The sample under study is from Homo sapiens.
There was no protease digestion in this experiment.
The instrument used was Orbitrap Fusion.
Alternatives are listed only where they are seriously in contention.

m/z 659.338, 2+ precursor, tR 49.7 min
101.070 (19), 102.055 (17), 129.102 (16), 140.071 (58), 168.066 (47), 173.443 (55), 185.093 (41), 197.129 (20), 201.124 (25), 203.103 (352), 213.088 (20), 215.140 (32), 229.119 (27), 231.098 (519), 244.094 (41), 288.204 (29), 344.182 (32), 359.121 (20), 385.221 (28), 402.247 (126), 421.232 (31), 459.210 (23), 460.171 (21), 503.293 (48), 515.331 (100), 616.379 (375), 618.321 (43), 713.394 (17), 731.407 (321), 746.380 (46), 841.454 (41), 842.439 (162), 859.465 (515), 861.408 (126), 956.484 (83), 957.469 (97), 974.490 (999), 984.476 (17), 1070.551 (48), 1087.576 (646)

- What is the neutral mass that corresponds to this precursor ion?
  By the relation M = (m/z − 1.00728) × 2, M is 1316.661 Da.

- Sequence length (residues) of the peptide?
  The peptide has 11 residues.

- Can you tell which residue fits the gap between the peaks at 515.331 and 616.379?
  The difference is 101.048, which corresponds to threonine (T), residue mass 101.048.

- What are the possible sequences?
  TEIDQDTINRI
Chance of being right: 99%
Lower-ranked matches: none in contention

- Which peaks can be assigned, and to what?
  y2 288.204 | y3 402.247 | y4 515.331 | y5 616.379 | y6 731.407 | y7 859.465 | y8 974.490 | y9 1087.576 | b2 231.098 | b3 344.182 | b4 459.210 | y3-NH3 385.221 | y6-H2O 713.394 | y7-H2O 841.454 | y7-NH3 842.439 | y7-H2O 2+ 421.232 | y8-H2O 956.484 | y8-NH3 957.469 | y9-NH3 1070.551 | b2-H2O 213.088 | a2 203.103 | int. TI-H2O 197.129 | int. ID-CO 201.124 | int. TI 215.140 | int. ID 229.119 | int. DQ 244.094 | int. DQD 359.121 | int. DQDT 460.171 | imm. Q 101.070 | imm. E 102.055

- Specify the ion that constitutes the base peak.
  The annotation at m/z 974.490 is y8, which stands for the last 8 residues (DQDTINRI), charge 1+.

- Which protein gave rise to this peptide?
  Collagen alpha-2(VI) chain (COL6A2, P12110), residues 224 to 234.